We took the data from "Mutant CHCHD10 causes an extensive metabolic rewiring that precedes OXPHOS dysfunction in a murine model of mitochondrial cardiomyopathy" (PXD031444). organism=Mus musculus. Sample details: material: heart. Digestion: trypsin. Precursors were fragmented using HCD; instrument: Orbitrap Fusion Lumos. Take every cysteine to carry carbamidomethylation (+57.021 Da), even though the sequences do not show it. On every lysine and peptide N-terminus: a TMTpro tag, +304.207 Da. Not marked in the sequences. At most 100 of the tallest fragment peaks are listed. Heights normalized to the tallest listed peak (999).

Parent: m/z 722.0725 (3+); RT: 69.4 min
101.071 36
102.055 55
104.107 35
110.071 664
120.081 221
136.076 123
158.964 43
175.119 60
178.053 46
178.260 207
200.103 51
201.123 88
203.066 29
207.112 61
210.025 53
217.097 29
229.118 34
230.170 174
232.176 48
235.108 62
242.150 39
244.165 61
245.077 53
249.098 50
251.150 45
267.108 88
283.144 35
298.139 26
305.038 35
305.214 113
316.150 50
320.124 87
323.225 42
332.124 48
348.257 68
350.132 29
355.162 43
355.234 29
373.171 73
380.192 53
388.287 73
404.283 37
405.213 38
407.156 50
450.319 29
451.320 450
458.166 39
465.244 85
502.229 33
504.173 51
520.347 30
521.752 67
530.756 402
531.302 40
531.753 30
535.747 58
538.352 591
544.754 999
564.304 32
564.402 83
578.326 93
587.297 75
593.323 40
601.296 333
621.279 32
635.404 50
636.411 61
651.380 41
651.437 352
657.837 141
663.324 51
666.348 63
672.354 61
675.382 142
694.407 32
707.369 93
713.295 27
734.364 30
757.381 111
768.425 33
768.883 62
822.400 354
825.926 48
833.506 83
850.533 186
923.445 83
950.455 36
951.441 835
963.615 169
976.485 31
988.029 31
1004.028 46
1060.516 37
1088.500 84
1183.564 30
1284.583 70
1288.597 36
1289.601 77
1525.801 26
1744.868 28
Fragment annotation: [(451.32, "y1 +K"), (538.35, "y2 +S"), (651.44, "y3 +I"), (850.53, "y5 +QA"), (963.62, "y6 +L"), (465.24, "b1 +C"), (578.33, "b2 +L"), (707.37, "b3 +E"), (822.40, "b4 +D"), (951.44, "b5 +E"), (1088.50, "b6 +H"), (544.75, "b6 2+"), (601.30, "b7 2+ +L"), (657.84, "b8 2+ +L"), (757.38, "b10 2+ +QA"), (833.51, "y5-NH3"), (535.75, "b6-H2O 2+"), (1183.56, "b7-H2O"), (923.45, "a5"), (200.10, "int(QA)"), (201.12, "int(IS)"), (242.15, "int(LQ)"), (245.08, "int(ED)"), (249.10, "int(EH-H2O)"), (251.15, "int(HL)"), (267.11, "int(EH)"), (355.23, "int(LLQ)"), (380.19, "int(EHL)"), (101.07, "Q immonium"), (102.06, "E immonium"), (110.07, "H immonium"), (305.21, "whole tag")]
Interpretation: CLEDEHLLQAISK
Assignment confidence: almost certain, 99%
Modified residues: only the fixed ones; Chemical formula: C82[13C]14H160N20[15N]4O29S; Precursor mass error: +4.7 ppm; Intensity explained: 61%; Protein: Phosphatidylinositol-3,5-bisphosphate 3-phosphatase MTMR6 (Mtmr6, Q8VE11); Species: Mus musculus; Residues the ladder does not order: Q9-A10